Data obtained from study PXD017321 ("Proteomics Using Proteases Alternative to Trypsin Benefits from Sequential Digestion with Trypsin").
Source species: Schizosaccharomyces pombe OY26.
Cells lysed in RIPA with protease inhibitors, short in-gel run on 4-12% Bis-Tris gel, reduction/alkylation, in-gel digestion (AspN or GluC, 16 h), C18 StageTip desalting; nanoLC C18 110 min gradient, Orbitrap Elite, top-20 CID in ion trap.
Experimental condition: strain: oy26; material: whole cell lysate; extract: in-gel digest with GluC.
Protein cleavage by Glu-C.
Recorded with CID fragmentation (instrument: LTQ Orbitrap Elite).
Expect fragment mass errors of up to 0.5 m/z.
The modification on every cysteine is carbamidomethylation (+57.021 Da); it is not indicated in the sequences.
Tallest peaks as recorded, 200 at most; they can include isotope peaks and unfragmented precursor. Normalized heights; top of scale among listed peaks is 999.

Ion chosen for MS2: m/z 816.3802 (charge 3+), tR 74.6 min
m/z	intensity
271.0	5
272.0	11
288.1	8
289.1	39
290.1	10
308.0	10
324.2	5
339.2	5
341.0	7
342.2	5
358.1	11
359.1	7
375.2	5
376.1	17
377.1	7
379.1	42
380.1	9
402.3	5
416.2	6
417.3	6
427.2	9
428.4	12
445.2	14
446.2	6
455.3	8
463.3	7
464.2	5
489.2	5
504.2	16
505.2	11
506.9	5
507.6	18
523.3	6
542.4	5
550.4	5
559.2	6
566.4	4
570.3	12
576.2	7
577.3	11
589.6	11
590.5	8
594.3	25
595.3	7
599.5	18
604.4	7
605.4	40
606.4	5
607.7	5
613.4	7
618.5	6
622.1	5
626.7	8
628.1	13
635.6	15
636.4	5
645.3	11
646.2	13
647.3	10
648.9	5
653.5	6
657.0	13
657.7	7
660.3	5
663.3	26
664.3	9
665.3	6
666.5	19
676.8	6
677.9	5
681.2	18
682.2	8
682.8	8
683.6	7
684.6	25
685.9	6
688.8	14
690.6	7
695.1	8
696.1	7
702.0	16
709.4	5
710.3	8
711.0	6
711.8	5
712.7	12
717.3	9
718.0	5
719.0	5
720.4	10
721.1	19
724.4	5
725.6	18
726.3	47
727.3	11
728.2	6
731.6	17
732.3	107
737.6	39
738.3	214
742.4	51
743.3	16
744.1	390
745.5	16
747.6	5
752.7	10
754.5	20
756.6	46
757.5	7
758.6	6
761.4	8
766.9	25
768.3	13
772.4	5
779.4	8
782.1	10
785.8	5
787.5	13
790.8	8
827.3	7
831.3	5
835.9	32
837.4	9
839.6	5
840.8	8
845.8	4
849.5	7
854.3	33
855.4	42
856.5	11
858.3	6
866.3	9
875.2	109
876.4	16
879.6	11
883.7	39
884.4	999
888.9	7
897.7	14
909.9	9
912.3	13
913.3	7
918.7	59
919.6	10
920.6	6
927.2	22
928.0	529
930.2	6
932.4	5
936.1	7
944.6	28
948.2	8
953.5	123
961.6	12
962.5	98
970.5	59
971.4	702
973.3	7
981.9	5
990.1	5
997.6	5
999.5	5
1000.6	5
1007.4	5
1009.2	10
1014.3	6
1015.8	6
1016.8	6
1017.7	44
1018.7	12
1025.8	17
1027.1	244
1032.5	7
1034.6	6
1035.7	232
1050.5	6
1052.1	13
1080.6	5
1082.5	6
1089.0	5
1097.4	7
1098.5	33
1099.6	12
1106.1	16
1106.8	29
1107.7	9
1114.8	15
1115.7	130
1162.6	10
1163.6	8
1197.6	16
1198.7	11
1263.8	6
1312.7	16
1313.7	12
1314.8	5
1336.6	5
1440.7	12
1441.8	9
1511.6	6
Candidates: {"AFCQSSPASAQDVQDLHTRLSE": "99%"}
Mods: only the fixed ones
Calculated monoisotopic mass: 2446.1183 Da
Mass error: +0.2 ppm
Share of listed intensity explained: 30%
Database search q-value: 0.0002
Protein: BAG family molecular chaperone regulator 1B (bag102, O59739)
Protein positions: 139-160
Species: Schizosaccharomyces pombe
Neutral mass: 2446.119 Da
Residues whose order the peaks leave open: A1-F2, S6-P7, A8-S9, A10-V13, T18-E22
Peak labels:
379.1: b3
380.1: b3 13C
594.3: b5
595.3: b5 13C
605.4: y5
606.4: y5 13C
663.3: b6-H2O
664.3: b6-H2O 13C
742.4: y6
743.3: y6 13C
744.1: y20+++
756.6: y13++
835.9: y15++
855.4: y7
856.5: y7 13C
875.2: y16-H2O++ or y16-NH3++
918.7: y17-H2O++
953.5: y8-NH3
970.5: y8
971.4: y18++
1098.5: y9
1099.6: y9 13C